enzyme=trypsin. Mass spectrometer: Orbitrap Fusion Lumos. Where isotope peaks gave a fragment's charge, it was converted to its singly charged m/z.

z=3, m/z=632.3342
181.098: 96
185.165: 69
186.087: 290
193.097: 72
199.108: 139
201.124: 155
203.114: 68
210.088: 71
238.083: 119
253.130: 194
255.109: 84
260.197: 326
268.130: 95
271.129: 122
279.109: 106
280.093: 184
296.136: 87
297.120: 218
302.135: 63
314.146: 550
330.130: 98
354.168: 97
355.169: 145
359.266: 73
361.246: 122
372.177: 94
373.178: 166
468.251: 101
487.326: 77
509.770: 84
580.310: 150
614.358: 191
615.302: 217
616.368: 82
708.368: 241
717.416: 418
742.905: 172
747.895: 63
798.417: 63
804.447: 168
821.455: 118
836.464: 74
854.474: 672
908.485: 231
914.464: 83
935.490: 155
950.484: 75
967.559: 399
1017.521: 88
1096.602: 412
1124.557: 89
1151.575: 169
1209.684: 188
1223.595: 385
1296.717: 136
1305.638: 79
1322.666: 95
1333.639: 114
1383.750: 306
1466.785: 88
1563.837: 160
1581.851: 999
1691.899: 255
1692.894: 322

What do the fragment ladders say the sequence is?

The uncharged mass of the precursor at m/z 632.3342 (3+) is 1893.981 Da.

y series, C-terminal residue first, counted from water plus a proton (19.018):
y2 260.197: +241.179 = a gap, perhaps K + L/I
y3 359.266: +99.069 = V
y4 487.326: +128.060 = Q
y5 616.368: +129.042 = E
y6 717.416: +101.048 = T
y7 854.474: +137.058 = H
y8 967.559: +113.085 = L/I
y9 1096.602: +129.043 = E
y10 1209.684: +113.082 = L/I
y11 1296.717: +87.033 = S
y12 1383.750: +87.033 = S
y14 1581.851: +198.101 = a gap, perhaps P + T
From the last y ion to the whole peptide (MH+): 313.14 = a gap, left open

The b series is read from the N-terminus and starts from a proton (1.007):
b2 186.087: +185.080 = a gap, perhaps A + N, or G + Q
b3 314.146: +128.059 = Q

So far the sequence reads [185.080 Da]Q[198.101 Da]SSLELHTEQV[241.179 Da], with masses in place of the unread parts. L is written for L/I.

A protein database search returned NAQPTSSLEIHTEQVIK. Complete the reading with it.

NA weighs 185.080, for the gap of 185.080.
PT weighs 198.100, for the gap of 198.101.
IK weighs 241.179, for the gap of 241.179.
Calculated mass 1893.980 Da; observed 1893.981 Da.

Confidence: confident
Interpreted peaks: 181.098: internal PT-H2O, 186.087: b2, 199.108: internal PT, 201.124: internal SL, 260.197: y2, 296.136: b3-H2O, 297.120: b3-NH3, 314.146: b3, 359.266: y3, 487.326: y4, 615.302: internal PTSSLE, 616.368: y5, 717.416: y6, 742.905: y13++, 836.464: y7-H2O, 854.474: y7, 967.559: y8, 1096.602: y9, 1209.684: y10, 1296.717: y11, 1383.750: y12, 1466.785: y13-H2O, 1563.837: y14-H2O, 1581.851: y14, 1691.899: y15-H2O, 1692.894: y15-NH3